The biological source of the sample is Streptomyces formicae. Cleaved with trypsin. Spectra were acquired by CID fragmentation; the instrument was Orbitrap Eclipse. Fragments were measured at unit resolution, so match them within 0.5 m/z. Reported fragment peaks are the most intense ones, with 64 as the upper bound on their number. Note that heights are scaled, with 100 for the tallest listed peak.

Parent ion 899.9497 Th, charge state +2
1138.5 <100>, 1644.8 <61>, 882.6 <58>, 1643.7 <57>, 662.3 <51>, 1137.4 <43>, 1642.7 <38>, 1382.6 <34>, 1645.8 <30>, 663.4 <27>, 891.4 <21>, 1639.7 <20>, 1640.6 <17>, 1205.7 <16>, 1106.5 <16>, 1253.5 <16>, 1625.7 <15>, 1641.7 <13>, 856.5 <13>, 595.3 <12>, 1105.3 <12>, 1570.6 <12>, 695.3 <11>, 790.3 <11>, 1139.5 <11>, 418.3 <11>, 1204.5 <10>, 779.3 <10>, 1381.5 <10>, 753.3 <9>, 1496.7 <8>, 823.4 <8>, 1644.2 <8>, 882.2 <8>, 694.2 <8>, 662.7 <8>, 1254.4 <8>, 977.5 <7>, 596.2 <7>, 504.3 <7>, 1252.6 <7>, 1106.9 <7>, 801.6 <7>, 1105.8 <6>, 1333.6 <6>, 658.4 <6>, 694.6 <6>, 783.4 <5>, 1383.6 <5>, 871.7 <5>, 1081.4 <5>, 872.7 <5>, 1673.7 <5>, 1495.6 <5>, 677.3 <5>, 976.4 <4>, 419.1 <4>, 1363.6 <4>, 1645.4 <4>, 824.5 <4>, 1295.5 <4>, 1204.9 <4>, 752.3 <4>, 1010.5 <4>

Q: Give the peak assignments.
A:
595.3 y5+
694.2 y6+ +V
823.4 y7+ +E
1137.4 y10+ +GAW
1252.6 y11+ +D
1381.5 y12+ +E
418.3 b1+ +[TMTpro]-I
662.3 b3+ +ED
790.3 b5+ +GA
976.4 b6+ +W
1105.3 b7+ +E
1204.5 b8+ +V
1495.6 b11+ +GAY
677.3 y6-NH3+
1363.6 y12-H2O+
824.5 y7+ iso1

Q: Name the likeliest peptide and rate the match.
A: {"[TMTpro]-IEDGAWEVGAYER": "99%"}

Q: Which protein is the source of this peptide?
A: Uncharacterized protein (KY5_7797, A0A291QN05), residues 41 to 53.